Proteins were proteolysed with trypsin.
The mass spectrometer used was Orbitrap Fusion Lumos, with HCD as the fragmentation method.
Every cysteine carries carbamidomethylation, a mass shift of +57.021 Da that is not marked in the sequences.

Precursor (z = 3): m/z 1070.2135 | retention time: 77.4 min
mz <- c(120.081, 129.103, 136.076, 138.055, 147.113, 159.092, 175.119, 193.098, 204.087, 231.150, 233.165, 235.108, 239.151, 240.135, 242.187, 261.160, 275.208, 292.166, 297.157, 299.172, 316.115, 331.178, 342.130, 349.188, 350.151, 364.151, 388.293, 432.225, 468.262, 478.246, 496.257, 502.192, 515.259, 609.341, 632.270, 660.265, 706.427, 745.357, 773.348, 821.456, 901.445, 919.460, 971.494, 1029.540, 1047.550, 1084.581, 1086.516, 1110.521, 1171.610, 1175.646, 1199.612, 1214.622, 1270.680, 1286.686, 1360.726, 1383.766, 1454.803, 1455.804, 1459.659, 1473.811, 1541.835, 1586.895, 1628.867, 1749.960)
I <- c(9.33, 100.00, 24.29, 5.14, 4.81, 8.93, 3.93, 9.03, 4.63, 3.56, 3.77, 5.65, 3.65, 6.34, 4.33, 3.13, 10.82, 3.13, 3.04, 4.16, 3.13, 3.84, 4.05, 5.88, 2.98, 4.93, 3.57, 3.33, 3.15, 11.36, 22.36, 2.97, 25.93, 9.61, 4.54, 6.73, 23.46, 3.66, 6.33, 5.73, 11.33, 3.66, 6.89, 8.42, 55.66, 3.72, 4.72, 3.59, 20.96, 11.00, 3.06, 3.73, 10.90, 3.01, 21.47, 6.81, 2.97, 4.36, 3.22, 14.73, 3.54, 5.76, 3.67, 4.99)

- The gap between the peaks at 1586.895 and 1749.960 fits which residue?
  The gap equals 163.065 and corresponds to tyrosine (Y), which has a residue mass of 163.063.

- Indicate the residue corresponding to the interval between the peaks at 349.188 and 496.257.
  The observed gap, 147.069, agrees with the residue mass of phenylalanine (F), 147.068.

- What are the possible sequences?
  - GYKFLNTNGDWYYILGQKPEDGGGFLKK - almost certain

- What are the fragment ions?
  129.103 y1-H2O
1047.550 y10
136.076 imm Y
706.427 y7
496.257 b4
1360.726 y13
1473.811 y14
478.246 b4-H2O
1175.646 y11
275.208 y2
609.341 b5
120.081 imm F
193.098 a2
159.092 imm W
1029.540 y10-H2O
349.188 b3
1586.895 y15
821.456 y8
1749.960 y16
147.113 y1
1455.804 y14-H2O
242.187 int LK
299.172 int LGQ
342.130 int PED
331.178 b3-H2O
233.165 int FL-CO
1110.521 b10
388.293 y3
1459.659 b12
468.262 a4
292.166 int YK
261.160 int FL
1286.686 y12-NH3
350.151 int WY

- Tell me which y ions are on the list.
  y1, y2, y3, y7, y8, y10, y11, y13, y14, y15 and y16.

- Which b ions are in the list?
  b3, b4, b5, b10 and b12.

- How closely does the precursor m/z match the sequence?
  theoretical_mz=1070.2083; error=+4.9 ppm.